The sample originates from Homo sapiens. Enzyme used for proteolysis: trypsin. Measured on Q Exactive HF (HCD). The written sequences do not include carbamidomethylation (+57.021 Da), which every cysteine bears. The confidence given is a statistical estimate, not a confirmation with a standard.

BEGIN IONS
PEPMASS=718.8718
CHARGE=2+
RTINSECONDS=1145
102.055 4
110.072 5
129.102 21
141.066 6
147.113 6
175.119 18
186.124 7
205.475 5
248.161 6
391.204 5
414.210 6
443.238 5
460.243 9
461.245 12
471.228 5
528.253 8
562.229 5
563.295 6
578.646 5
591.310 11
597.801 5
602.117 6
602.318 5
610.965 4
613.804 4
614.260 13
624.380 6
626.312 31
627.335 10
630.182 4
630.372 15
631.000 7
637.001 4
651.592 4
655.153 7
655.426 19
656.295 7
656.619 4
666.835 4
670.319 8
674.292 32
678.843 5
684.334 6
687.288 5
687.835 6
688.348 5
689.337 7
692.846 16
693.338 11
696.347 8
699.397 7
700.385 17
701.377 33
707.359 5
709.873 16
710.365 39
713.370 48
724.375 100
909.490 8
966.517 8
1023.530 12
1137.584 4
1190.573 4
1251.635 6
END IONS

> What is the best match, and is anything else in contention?
GKGGNGGGKPPSGPNR
Match confidence: confident, 99%
Not ruled out: none in contention

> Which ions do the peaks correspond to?
175.12: y1
186.12: b2
414.21: b5
443.24: y4
471.23: b6
528.25: b7
597.80: y13++
626.31: y14++
696.35: b9-NH3
709.87: precursor-H2O++
710.37: precursor-NH3++
713.37: b9
724.38: y7
909.49: y9
966.52: y10
1023.53: y11
1137.58: y12
1251.64: y14

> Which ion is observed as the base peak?
The ion y7 gives the peak at m/z 724.375; it corresponds to the last 7 residues (PPSGPNR), charge 1+.